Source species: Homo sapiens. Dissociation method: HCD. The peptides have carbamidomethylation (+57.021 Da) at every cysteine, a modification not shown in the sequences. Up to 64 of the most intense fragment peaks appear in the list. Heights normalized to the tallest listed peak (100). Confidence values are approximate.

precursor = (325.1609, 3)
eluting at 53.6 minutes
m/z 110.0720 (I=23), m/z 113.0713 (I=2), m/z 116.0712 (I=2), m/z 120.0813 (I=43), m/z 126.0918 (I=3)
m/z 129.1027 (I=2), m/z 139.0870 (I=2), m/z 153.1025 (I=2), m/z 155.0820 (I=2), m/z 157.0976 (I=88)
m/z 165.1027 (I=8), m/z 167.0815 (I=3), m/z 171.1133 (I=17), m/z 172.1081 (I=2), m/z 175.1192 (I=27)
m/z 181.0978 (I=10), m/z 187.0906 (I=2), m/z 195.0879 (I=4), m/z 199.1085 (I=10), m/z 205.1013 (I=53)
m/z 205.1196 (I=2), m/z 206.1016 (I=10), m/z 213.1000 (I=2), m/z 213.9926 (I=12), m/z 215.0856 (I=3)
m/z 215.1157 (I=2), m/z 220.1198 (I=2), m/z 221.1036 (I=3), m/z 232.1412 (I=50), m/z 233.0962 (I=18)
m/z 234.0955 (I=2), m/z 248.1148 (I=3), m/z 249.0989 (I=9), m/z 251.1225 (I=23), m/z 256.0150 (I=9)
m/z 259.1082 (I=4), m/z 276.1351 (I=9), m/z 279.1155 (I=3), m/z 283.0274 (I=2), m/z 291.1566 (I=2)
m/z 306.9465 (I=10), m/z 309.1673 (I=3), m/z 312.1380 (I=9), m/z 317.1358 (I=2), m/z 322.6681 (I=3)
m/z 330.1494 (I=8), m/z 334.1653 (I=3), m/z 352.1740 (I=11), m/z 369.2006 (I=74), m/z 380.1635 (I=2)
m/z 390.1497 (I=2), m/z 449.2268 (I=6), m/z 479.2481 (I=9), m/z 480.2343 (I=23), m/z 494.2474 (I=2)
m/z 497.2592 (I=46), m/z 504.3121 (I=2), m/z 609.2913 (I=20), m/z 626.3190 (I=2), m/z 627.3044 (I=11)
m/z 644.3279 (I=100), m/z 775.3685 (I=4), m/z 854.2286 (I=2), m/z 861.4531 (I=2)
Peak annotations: 644.3279 [y5], 369.2006 [y3], 205.1013 [internal-TM-CO], 232.1412 [y2], 497.2592 [y4], 120.0813 [imm. F], 175.1192 [y1], 251.1225 [internal-MF-CO], 480.2343 [y4-NH3], 110.0720 [imm. H], 233.0962 [internal-TM], 171.1133 [a2], 627.3044 [y5-NH3], 352.1740 [y3-NH3], 199.1085 [b2], 181.0978 [b2-H2O], 312.1380 [b3-H2O], 479.2481 [y4-H2O], 276.1351 [internal-FQ], 330.1494 [b3], 195.0879 [internal-HG], 775.3685 [y6], 279.1155 [internal-MF], 215.0856 [internal-TM-H2O], 322.6681 [y5²⁺], 215.1157 [y2-NH3], 380.1635 [internal-TMF]
Sequences that fit:
- PTMFQHGR (0.99)
Modified residues: none; Monoisotopic mass: 972.4600 Da; Error: +0.9 ppm; Explained intensity: 71%; Bond coverage: 6 of 7; Source protein: Calpain-6 (CAPN6, Q9Y6Q1); Position in protein: 471-478; Measured neutral mass: 972.461 Da; Order not shown by the fragments: P1-T2